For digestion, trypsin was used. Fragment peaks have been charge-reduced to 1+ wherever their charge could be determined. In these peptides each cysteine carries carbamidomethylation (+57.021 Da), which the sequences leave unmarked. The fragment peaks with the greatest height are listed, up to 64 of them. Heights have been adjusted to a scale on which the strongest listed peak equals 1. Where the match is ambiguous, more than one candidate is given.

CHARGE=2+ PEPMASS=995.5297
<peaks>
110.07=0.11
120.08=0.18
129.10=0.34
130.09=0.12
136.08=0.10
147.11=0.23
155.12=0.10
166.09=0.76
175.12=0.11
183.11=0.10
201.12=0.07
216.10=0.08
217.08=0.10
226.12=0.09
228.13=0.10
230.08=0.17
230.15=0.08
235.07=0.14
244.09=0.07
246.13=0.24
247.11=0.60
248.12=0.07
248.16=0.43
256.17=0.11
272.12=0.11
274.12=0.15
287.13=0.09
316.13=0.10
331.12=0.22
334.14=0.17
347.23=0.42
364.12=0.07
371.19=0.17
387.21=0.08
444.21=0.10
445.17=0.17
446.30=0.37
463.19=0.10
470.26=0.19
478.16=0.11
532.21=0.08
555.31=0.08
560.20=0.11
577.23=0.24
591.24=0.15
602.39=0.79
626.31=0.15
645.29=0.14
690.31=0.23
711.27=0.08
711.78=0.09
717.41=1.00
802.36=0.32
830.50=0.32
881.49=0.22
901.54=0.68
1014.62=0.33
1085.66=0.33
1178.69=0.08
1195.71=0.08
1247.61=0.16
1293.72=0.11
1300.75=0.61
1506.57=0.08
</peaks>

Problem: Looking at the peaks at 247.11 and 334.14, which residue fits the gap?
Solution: The match is serine (S): gap 87.03, residue mass 87.03.

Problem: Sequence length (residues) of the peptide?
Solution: 19 amino acid residues.

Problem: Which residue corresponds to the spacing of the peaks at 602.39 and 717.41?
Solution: The difference is 115.02, which corresponds to asparagine (N) with deamidation, residue mass 115.03.

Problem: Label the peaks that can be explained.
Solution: 147.11 [y1 +K]; 248.16 [y2 +T]; 347.23 [y3 +V]; 446.30 [y4 +V]; 602.39 [y6 +GV]; 717.41 [y7 +N[Deamidated]]; 830.50 [y8 +L]; 901.54 [y9 +A]; 1014.62 [y10 +I]; 1085.66 [y11 +A]; 1300.75 [y13 +SQ]; 247.11 [b2 +VM[Oxidation]]; 334.14 [b3 +S]; 463.19 [b4 +E]; 577.23 [b5 +N]; 690.31 [b6 +I]; 129.10 [y1-H2O]; 130.09 [y1-NH3]; 230.15 [y2-H2O]; 1195.71 [y12-H2O]; 183.11 [b2-CH4SO]; 316.13 [b3-H2O]; 445.17 [b4-H2O]; 560.20 [b5-NH3]; 626.31 [b6-CH4SO]; 201.12 [int. IS]; 216.10 [int. SQ]; 217.08 [int. SE]; 228.13 [int. NI]; 235.07 [int. M[Oxidation]S]; 244.09 [int. EN]; 256.17 [int. AIA]; 272.12 [int. N[Deamidated]GV]; 287.13 [int. SQA]; 331.12 [int. SEN]; 364.12 [int. M[Oxidation]SE]; 371.19 [int. N[Deamidated]GVV]; 444.21 [int. SENI]

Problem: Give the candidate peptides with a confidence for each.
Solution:
#1 VM[Oxidation]SENISQAIALN[Deamidated]GVVVTK, probability 0.99

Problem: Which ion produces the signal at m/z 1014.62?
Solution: The ion y10 gives the peak at m/z 1014.62; it corresponds to the last 10 residues (IALNGVVVTK), charge 1+.

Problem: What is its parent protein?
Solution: Exportin-1 (LOC118265323, A0A0S2MU13, Spodoptera frugiperda), residues 714 to 732; the same sequence is also encoded elsewhere (other genes: 1).

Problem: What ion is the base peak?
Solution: m/z 717.41 is labelled y7, which refers to the last 7 residues (NGVVVTK), charge 1+.